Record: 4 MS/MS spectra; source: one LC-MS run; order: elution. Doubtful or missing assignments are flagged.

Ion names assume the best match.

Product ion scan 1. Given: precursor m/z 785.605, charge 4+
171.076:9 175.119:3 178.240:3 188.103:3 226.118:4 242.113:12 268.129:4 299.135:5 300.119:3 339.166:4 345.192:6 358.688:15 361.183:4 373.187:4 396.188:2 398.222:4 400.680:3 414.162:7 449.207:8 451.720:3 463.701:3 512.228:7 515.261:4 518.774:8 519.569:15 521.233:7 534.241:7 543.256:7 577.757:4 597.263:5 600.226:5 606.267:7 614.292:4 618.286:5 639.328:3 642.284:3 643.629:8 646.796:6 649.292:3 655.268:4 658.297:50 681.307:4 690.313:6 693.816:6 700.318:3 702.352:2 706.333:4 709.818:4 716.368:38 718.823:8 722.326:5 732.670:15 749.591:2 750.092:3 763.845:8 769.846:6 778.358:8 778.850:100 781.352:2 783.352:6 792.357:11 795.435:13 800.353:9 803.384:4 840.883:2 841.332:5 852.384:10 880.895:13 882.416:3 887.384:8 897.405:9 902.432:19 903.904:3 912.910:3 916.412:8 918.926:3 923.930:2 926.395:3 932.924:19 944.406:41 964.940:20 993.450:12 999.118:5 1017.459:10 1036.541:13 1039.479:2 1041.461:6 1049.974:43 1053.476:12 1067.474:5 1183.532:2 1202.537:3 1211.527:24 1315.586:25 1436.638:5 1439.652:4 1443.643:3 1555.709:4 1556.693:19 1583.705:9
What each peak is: no assignments
Proposed peptides: no reliable match

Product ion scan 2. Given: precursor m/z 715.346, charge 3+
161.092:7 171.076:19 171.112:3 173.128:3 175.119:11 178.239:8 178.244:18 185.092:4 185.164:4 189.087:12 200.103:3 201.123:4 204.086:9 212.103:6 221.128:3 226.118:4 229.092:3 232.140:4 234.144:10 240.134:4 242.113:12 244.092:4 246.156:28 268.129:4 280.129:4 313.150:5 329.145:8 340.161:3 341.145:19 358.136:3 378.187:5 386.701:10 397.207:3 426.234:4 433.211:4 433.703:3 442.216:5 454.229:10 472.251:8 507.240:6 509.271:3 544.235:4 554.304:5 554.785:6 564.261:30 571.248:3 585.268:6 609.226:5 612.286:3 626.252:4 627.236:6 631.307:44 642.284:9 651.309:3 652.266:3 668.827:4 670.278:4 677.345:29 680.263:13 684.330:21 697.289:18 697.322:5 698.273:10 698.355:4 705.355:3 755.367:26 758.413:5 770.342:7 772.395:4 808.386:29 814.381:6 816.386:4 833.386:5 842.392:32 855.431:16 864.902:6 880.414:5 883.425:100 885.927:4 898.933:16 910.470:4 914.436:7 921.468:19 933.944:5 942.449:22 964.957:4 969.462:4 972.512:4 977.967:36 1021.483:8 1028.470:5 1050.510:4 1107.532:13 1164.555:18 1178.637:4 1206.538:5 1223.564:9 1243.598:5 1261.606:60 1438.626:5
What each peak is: no assignments
Proposed peptides: no peptide assigned

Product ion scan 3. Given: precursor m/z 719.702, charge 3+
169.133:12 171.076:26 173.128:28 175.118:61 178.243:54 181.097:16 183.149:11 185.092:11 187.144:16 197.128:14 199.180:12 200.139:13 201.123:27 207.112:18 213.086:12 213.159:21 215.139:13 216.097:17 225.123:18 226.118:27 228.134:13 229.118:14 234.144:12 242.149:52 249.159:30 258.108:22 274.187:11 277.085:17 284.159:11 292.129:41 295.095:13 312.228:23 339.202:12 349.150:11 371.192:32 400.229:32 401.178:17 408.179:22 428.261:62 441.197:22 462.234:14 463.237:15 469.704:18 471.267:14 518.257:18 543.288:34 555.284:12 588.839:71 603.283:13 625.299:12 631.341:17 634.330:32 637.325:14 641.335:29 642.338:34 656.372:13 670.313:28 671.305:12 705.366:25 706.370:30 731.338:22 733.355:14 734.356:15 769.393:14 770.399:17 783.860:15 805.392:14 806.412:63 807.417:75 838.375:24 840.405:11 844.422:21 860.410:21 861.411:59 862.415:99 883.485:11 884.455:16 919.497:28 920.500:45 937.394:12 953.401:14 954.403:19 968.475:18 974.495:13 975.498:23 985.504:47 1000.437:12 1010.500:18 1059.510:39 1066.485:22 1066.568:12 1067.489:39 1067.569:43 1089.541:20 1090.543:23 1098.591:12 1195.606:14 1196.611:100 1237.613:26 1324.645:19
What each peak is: no assignments
Proposed peptides: no peptide assigned
Several fragments fit a peptide of similar m/z: LQEFLTAYAPGAR, 2+, precursor 718.88. Ions: y1 175.118, b2 242.149, b3 371.192, y4 400.229, y5 471.267, b5 631.341, y6 634.330, y7 705.366, y8 806.412, y9 919.497, y10 1066.568, y11 1195.606

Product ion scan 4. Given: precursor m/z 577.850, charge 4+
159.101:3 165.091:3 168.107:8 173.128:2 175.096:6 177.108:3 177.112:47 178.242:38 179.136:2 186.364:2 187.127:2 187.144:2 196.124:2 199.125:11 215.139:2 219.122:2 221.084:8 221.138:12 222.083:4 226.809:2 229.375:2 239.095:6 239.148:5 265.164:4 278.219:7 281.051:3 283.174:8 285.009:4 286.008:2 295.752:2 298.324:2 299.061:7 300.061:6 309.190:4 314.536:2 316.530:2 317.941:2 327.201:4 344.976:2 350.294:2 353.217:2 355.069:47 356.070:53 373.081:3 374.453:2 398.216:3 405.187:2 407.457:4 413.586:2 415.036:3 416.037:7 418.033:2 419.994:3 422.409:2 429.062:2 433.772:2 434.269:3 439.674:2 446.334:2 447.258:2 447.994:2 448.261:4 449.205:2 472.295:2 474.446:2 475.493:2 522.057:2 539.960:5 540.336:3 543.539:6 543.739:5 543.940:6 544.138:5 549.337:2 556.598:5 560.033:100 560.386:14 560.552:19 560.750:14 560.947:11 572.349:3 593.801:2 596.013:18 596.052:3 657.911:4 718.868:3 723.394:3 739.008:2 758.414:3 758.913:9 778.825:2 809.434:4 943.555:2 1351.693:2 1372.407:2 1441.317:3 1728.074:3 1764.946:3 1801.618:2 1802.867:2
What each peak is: no assignments
Proposed peptides: not identified

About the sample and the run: Sample from Homo sapiens. Sample details: material: post mortem brain cortex. Protease for the digest: trypsin. MS2 spectra: HCD, acquired on Orbitrap Fusion Lumos.